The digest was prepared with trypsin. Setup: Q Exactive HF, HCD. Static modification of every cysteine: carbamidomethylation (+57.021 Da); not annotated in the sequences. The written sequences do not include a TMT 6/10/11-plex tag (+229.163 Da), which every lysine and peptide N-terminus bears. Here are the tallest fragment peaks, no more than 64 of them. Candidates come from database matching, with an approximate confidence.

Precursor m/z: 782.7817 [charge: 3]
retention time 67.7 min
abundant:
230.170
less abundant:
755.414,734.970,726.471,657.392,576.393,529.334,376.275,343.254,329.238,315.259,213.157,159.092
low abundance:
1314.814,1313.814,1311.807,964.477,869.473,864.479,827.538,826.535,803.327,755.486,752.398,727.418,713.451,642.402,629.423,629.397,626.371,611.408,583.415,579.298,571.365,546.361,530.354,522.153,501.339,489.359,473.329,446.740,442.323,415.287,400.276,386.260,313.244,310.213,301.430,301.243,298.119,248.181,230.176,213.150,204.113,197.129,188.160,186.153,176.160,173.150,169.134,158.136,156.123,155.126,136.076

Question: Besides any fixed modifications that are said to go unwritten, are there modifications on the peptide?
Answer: Nope.

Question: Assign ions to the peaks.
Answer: imm Y = 136.08 | imm W = 159.09 | cleaved tag = 230.17 | a1 = 315.26 | b1 = 343.25 | y2 = 473.33 | a2 = 501.34 | b2 = 529.33 | y3 = 530.35 | y4-H2O = 611.41 | a3 = 629.40 | y4 = 629.42 | b3 = 657.39 | y5 = 726.47 | internal ACYK = 752.40 | b5 = 869.47 | internal PDACYK = 964.48

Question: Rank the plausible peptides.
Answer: LWQPDACYKPVGKP
Match probability: 99%